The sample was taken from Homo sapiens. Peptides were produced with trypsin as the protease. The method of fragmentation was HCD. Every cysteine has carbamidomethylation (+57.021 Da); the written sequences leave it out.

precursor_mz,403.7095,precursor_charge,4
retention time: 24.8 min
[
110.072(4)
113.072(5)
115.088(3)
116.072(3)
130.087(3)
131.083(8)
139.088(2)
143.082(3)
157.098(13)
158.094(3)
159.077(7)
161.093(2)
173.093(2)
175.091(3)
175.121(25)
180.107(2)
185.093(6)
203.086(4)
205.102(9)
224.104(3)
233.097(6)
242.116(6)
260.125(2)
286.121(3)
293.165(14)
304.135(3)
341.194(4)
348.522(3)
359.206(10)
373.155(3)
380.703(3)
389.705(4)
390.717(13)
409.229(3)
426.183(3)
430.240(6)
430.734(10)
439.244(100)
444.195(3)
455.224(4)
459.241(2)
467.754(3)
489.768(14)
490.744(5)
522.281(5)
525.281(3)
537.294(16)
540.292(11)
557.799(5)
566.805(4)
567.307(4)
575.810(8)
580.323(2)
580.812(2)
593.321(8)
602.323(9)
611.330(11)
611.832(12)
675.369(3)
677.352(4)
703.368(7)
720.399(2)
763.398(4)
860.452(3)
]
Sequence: ASTMAATTPSRPAGHR
Assignment confidence: 0.99
PTMs: none; Molecular formula: C65H110N24O22S; Bonds covered: 10 of 15; Species: Homo sapiens
Ion assignments:
[
110.072(4) "imm H"
113.072(5) "n/a"
115.088(3) "int(AA-CO)"
116.072(3) "n/a"
130.087(3) "n/a"
131.083(8) "a2"
139.088(2) "n/a"
143.082(3) "int(AA)"
157.098(13) "int(PS-CO)"
158.094(3) "y1-NH3"
159.077(7) "b2"
161.093(2) "n/a"
173.093(2) "int(AT)"
175.091(3) "int(MA-CO)"
175.121(25) "y1"
180.107(2) "n/a"
185.093(6) "int(PS)"
203.086(4) "int(MA)"
205.102(9) "int(TM-CO)"
224.104(3) "n/a"
233.097(6) "int(TM)"
242.116(6) "b3-H2O"
260.125(2) "b3"
286.121(3) "int(TMA-H2O)"
293.165(14) "y8^3"
304.135(3) "int(TMA)"
341.194(4) "int(PSR)"
348.522(3) "n/a"
359.206(10) "n/a"
373.155(3) "b4-H2O"
380.703(3) "n/a"
389.705(4) "n/a"
390.717(13) "y7^2"
409.229(3) "n/a"
426.183(3) "n/a"
430.240(6) "y8-H2O^2"
430.734(10) "y8-NH3^2"
439.244(100) "y8^2"
444.195(3) "b5-H2O"
455.224(4) "n/a"
459.241(2) "n/a"
467.754(3) "n/a"
489.768(14) "y9^2"
490.744(5) "n/a"
522.281(5) "n/a"
525.281(3) "n/a"
537.294(16) "y5"
540.292(11) "y10^2"
557.799(5) "n/a"
566.805(4) "y11-H2O^2"
567.307(4) "y11-H2O^2 iso1"
575.810(8) "y11^2"
580.323(2) "n/a"
580.812(2) "n/a"
593.321(8) "n/a"
602.323(9) "y12-H2O^2"
611.330(11) "y12^2"
611.832(12) "y12^2 iso1"
675.369(3) "n/a"
677.352(4) "n/a"
703.368(7) "n/a"
720.399(2) "n/a"
763.398(4) "y7-NH3"
860.452(3) "y8-NH3"
]